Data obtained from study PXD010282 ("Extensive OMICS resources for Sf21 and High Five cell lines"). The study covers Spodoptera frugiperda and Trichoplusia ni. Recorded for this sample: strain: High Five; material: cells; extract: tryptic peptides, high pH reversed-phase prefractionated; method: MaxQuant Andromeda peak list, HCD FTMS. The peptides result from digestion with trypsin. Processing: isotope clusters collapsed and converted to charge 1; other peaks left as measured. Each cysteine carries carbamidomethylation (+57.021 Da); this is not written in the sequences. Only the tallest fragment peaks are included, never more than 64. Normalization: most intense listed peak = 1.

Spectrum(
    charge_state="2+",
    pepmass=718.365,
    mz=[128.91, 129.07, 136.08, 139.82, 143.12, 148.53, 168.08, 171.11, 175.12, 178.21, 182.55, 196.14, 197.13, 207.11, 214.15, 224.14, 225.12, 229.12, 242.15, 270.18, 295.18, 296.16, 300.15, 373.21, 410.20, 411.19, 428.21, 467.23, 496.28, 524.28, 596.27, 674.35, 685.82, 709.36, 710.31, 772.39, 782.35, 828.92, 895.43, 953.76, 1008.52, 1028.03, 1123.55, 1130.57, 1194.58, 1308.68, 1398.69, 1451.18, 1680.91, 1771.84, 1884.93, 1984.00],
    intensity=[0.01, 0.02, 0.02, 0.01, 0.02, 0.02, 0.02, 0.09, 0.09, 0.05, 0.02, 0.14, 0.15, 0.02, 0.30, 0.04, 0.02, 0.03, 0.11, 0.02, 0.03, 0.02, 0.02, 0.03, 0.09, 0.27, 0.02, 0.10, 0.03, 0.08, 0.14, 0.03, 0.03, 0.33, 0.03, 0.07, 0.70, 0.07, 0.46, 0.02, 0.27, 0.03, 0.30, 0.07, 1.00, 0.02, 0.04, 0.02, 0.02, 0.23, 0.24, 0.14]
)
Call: QIADLLWEYER [0.99]
Mods: none
Cleavages seen: 8 of 10
Precursor neutral mass: 1434.715 Da
Order not shown by the fragments: Q1-I2, Y9-E10
Labelled peaks:
imm. Y	136.08
y1	175.12
a2	214.15
b2-H2O	224.14
b2-NH3	225.12
internal DL	229.12
b2	242.15
b3-H2O	295.18
b3-NH3	296.16
internal IAD	300.15
b4-H2O	410.20
b4-NH3	411.19
b4	428.21
y3	467.23
b5-NH3	524.28
y4	596.27
parent-H2O²⁺	709.36
y5	782.35
y6	895.43
y7	1008.52
y8	1123.55
y9	1194.58